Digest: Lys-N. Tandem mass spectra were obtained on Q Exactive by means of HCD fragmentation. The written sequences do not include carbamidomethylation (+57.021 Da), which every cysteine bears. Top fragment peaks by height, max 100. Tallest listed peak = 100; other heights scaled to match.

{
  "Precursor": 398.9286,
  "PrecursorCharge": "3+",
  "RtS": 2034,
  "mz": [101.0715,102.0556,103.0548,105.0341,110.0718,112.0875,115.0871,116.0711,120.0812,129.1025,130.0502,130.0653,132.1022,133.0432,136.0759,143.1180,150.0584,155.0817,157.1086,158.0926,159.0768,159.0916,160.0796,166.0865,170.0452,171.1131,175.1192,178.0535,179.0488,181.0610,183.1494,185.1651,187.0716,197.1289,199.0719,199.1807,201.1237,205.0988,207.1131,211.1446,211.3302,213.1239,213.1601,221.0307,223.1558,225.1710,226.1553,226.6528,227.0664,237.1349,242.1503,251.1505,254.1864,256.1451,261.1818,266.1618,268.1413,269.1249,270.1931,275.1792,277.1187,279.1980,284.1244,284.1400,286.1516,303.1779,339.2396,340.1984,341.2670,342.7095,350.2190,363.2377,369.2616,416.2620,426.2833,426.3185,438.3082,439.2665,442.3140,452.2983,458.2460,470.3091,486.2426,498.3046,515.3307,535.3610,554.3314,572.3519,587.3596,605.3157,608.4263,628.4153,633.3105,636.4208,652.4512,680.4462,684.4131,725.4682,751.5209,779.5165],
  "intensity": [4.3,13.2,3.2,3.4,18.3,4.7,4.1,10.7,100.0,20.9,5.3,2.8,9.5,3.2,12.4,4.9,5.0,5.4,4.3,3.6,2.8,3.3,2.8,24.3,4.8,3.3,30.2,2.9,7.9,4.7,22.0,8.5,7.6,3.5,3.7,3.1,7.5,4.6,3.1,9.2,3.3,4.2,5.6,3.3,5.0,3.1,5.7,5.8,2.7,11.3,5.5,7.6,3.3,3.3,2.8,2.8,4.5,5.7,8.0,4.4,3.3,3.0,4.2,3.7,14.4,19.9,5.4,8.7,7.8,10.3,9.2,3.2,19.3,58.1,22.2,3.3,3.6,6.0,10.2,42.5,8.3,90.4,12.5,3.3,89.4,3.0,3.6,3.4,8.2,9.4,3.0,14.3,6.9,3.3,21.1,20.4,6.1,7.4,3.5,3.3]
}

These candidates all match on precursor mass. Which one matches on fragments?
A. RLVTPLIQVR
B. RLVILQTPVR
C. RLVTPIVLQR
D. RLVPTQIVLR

Answer C: RLVTPIVLQR. Looking at matched b and y ions, we get 9 for A, 3 for B, 12 for C and 4 for D.

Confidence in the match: 0.99
Peak labels: 101.0715 = immonium Q, 112.0875 = immonium R-NH3, 157.1086 = y1-H2O, 158.0926 = y1-NH3, 175.1192 = y1, 183.1494 = PI-CO internal, 185.1651 = LV-CO internal, 201.1237 = VT internal, 211.1446 = PI internal, 213.1601 = LV internal, 226.6528 = b4-H2O++, 242.1503 = LQ internal, 270.1931 = b2, 275.1792 = b5-H2O++, 286.1516 = y2-NH3, 303.1779 = y2, 341.2670 = a3, 363.2377 = y6++, 369.2616 = b3, 416.2620 = y3, 442.3140 = a4, 452.2983 = b4-H2O, 470.3091 = b4, 498.3046 = y4-NH3, 515.3307 = y4, 628.4153 = y5, 652.4512 = a6, 680.4462 = b6, 725.4682 = y6, 751.5209 = a7, 779.5165 = b7